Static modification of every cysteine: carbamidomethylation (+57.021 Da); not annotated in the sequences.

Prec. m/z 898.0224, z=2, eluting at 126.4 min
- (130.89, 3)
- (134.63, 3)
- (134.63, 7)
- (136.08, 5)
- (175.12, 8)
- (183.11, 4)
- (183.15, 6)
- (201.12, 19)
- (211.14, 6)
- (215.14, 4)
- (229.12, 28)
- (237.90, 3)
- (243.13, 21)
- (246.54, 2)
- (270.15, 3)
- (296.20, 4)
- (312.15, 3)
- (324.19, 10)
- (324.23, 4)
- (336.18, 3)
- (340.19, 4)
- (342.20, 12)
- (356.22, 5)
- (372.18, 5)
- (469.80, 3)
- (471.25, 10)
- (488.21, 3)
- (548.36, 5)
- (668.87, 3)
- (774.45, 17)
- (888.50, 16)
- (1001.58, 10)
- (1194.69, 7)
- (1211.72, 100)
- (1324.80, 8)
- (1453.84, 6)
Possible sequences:
- EVIELPLLNPELFLR (high)
Mods: none; Precursor error: +0.6 ppm; Intensity explained: 85%; Precursor neutral mass: 1794.030 Da
Assignments: 175.12 = y1, 183.15 = internal LP-CO, 201.12 = a2, 211.14 = internal LP, 215.14 = internal IE-CO, 229.12 = b2, 243.13 = internal IE, 324.19 = b3-H2O, 324.23 = internal LPL, 340.19 = internal ELP, 342.20 = b3, 356.22 = internal IEL, 471.25 = b4, 548.36 = y4, 774.45 = y6, 888.50 = y7, 1001.58 = y8, 1194.69 = y10-NH3, 1211.72 = y10, 1324.80 = y11, 1453.84 = y12

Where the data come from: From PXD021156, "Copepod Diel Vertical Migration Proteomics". Sample conditions: organism: Pleuromamma xiphias; material: whole body (single copepod); setting: open ocean, subtropical Atlantic, plankton tow. Proteins were digested with trypsin. The peptide ions were fragmented by HCD; the mass spectrometer was Q Exactive.